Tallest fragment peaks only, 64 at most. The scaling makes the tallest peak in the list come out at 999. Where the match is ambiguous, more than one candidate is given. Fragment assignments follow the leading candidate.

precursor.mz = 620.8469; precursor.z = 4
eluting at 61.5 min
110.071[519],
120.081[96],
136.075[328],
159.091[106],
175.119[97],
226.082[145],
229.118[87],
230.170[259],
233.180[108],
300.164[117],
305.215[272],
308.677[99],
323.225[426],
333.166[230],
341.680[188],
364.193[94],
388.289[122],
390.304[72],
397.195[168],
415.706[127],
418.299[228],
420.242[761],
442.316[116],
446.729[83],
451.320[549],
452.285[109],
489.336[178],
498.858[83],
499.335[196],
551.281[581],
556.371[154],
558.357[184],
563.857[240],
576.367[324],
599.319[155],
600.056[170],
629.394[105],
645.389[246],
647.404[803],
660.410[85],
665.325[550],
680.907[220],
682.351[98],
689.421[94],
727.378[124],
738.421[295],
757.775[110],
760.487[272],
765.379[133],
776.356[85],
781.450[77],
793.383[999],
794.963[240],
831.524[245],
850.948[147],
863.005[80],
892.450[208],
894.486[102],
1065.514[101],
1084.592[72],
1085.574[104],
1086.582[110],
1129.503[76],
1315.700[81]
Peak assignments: y1 +K(+304.21) 451.320, y2++ +K(+304.21) 442.316, y3++ +N 499.335, y4++ +E 563.857, y5++ +Y 645.389, y6++ +A 680.907, y7++ +D 738.421, y8++ +L 794.963, b1 +(+304.21)-D 420.242, b2 +M 551.281, b3 +N 665.325, b4 +Q 793.383, b5 +V 892.450, b4-NH3 776.356, internal LD 229.118, imm. Y 136.075, tag ion 305.215
Best hit: (+304.21)-DMNQVLDAYENK(+304.21)K(+304.21)
Reliability: 0.99
Competing matches: n/a
Mods: a TMTpro tag on the N-terminus, a TMTpro tag on K12 and a TMTpro tag on K13
Intensity explained: 44%
Protein match: Tryptophan--tRNA ligase, cytoplasmic (WARS1, P23381)
Species: Homo sapiens
Neutral mass: 2479.358 Da
Order not fixed by the main ion series: none

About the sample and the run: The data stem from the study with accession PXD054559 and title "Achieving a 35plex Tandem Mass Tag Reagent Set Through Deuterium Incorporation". Species sampled: Homo sapiens. Sample details: material: cells. For digestion, trypsin was used. The experiment used HCD for fragmentation.